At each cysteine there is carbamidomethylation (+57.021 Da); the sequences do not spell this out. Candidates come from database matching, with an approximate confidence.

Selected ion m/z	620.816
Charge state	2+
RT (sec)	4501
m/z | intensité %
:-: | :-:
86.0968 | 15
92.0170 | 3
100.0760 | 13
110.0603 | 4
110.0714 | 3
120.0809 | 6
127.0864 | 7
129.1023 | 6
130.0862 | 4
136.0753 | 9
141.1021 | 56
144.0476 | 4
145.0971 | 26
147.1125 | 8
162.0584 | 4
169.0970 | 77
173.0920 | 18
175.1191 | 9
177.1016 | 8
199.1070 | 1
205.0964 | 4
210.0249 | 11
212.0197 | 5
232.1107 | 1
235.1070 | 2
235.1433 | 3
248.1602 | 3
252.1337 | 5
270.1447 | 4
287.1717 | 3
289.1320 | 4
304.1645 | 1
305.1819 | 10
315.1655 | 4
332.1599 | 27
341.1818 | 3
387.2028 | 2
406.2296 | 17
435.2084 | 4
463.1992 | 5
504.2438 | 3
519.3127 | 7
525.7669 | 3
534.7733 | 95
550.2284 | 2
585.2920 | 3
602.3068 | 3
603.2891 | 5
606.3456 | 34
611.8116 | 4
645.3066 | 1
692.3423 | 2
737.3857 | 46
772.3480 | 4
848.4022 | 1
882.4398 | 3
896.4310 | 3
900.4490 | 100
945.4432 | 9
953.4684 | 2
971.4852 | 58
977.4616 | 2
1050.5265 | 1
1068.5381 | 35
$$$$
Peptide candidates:
- ATPAYMSITGTK	99%
Modifications: none
Elemental formula: C54H89N13O18S
Matched intensity: 84%
Backbone bonds with an ion: 11 of 11
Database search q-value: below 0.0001
From protein: Major exported protein (hcpA, Q9HI36)
Protein positions: 2-13
Species: Pseudomonas aeruginosa
Precursor neutral mass: 1239.617 Da
Fragment matches: 147.1125 y1; 248.1602 y2; 305.1819 y3; 406.2296 y4; 519.3127 y5; 606.3456 y6; 737.3857 y7; 900.4490 y8; 971.4852 y9; 1068.5381 y10; 534.7733 y10²⁺; 585.2920 y11²⁺; 173.0920 b2; 270.1447 b3; 341.1818 b4; 504.2438 b5; 129.1023 y1-H2O; 130.0862 y1-NH3; 287.1717 y3-H2O; 882.4398 y8-H2O; 953.4684 y9-H2O; 1050.5265 y10-H2O; 525.7669 y10-H2O²⁺; 252.1337 b3-H2O; 145.0971 a2; 611.8116 precursor-H2O²⁺; 141.1021 internal PA-CO; 169.0970 internal PA; 199.1070 internal TP; 235.1070 internal AY; 332.1599 internal PAY; 463.1992 internal PAYM; 550.2284 internal PAYMS; 86.0968 immonium L/I; 136.0753 immonium Y

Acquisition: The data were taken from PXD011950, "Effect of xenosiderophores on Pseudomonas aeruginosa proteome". Sample species: Pseudomonas aeruginosa PAO1. Digestion: trypsin. These spectra were measured on Q Exactive.